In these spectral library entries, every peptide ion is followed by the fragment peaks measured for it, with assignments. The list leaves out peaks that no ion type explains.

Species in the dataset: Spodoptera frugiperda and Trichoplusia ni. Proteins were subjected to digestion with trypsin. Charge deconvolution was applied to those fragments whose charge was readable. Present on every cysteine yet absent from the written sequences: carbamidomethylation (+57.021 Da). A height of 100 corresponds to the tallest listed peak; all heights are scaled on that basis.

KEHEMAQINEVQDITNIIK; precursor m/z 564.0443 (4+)
• [110.072,73] [immonium H]
• [129.103,39] [y1-H2O]
• [130.087,25] [y1-NH3]
• [147.113,48] [y1]
• [197.128,12] [int. IT-H2O]
• [200.140,18] [int. IN-CO]
• [201.124,26] [int. EV-CO]
• [215.139,11] [int. IT]
• [216.098,32] [int. TN]
• [226.082,19] [int. NE-H2O]
• [228.134,28] [int. IN]
• [229.118,11] [int. EV]
• [244.093,31] [int. NE]
• [260.197,32] [y2]
• [267.111,9] [int. EH]
• [329.182,23] [int. ITN]
• [357.177,11] [int. INE]
• [373.281,8] [y3]
• [444.208,8] [int. DITN]
• [487.324,32] [y4]
• [524.246,11] [b4]
• [588.372,37] [y5]
• [597.264,8] [b10-NH3²⁺]
• [701.457,14] [y6]
• [726.322,18] [b6]
• [816.482,35] [y7]
• [837.358,25] [b7-NH3]
• [854.384,100] [b7]
• [926.530,12] [y8-H2O]
• [927.518,17] [y8-NH3]
• [939.472,10] [a8]
• [944.544,18] [y8]
• [967.467,41] [b8]
• [1064.477,14] [b9-NH3]
• [1081.506,44] [b9]
• [1210.552,41] [b10]
Chance of being right: 99%